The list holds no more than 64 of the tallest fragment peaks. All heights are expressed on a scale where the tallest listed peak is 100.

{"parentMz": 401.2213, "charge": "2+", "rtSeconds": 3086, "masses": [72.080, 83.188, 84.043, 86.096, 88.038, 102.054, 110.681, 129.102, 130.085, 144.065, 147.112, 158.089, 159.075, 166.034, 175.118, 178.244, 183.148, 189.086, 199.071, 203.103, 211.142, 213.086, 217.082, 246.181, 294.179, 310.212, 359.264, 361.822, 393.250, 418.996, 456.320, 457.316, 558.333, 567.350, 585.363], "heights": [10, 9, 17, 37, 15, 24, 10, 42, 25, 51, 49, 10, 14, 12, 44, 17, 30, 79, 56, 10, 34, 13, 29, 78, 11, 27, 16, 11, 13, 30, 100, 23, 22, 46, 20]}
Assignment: DTEPIVK - 99%
Molecular formula: C35H60N8O13; Calculated mass: 800.4280 Da; Mass error: +0.1 ppm; Explained intensity: 71%; Backbone bonds with an ion: 5 of 6; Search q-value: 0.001; Observed mass: 800.428 Da
Annotated peaks: 72.080 is imm. V; 84.043 is imm. E-H2O; 86.096 is imm. L/I; 88.038 is a1; 102.054 is imm. E; 129.102 is y1-H2O; 130.085 is y1-NH3; 147.112 is y1; 183.148 is PI-CO internal; 189.086 is a2; 199.071 is b2-H2O; 211.142 is PI internal; 217.082 is b2; 246.181 is y2; 310.212 is PIV internal; 359.264 is y3; 456.320 is y4; 567.350 is y5-H2O; 585.363 is y5

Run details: Recorded for this sample: organism: Saccharomyces cerevisiae. Digestion protease: trypsin. The technique used to fragment the peptides was HCD.